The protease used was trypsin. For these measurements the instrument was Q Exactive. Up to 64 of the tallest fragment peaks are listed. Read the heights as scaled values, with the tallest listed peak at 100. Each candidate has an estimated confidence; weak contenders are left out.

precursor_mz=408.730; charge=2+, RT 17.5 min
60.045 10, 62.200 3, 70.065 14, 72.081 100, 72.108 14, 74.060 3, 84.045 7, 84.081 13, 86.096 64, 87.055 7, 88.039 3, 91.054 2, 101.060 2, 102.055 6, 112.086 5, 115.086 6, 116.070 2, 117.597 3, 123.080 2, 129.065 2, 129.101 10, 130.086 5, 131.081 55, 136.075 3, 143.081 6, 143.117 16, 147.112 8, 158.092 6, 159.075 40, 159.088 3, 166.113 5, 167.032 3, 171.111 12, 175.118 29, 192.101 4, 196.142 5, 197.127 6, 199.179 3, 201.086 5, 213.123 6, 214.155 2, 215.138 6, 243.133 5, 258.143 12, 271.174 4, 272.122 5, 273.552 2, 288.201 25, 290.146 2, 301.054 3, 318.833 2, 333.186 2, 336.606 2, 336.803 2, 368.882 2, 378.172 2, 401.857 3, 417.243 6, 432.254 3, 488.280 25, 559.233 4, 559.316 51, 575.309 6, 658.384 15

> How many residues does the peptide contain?
8 residues.

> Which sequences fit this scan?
{"SAVAAELR": 0.99}

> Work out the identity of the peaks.
- 72.081: imm V
- 86.096: imm L/I
- 131.081: a2
- 559.316: y5
- 159.075: b2
- 175.118: y1
- 488.280: y4
- 288.201: y2
- 143.117: internal AV-CO
- 658.384: y6
- 258.143: b3
- 171.111: internal AV
- 60.045: a1
- 84.045: imm E-H2O
- 158.092: y1-NH3
- 417.243: y3
- 102.055: imm E
- 215.138: internal EL-CO
- 143.081: internal AA
- 115.086: internal AA-CO
- 201.086: internal AE
- 112.086: imm R-NH3
- 272.122: internal AAE
- 243.133: internal EL
- 271.174: y2-NH3